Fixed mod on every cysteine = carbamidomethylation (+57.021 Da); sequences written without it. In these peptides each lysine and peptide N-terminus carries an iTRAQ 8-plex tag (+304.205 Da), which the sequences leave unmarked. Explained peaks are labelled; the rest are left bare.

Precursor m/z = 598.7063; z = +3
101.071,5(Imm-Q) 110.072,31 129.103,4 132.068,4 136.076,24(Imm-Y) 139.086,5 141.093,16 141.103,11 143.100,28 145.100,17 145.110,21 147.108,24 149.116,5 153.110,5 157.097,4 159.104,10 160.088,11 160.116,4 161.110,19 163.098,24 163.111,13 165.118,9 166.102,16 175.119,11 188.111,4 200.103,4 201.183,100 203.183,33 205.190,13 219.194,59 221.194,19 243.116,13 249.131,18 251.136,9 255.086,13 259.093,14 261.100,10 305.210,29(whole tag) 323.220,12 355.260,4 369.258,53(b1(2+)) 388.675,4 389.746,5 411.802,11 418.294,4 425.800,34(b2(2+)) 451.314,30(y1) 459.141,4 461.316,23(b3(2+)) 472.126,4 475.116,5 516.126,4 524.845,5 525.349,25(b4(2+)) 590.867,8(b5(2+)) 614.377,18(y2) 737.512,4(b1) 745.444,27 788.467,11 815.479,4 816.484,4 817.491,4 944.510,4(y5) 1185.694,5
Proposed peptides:
1) KLAQMYK | 98%
Modified residues: only the fixed ones
Matched intensity: 26%
Neutral mass: 1793.097 Da
Residues the ladder does not order: none

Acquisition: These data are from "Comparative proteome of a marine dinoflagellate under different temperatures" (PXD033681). Sample species: Prorocentrum donghaiense. Recorded for this sample: material: cells; medium: K medium in filtered seawater (30 psu); itraq mix: 19, 22, 25 and 28 °C, two biological replicates each. Protease used: trypsin. The peptide ions were fragmented by HCD; the mass spectrometer was Q Exactive.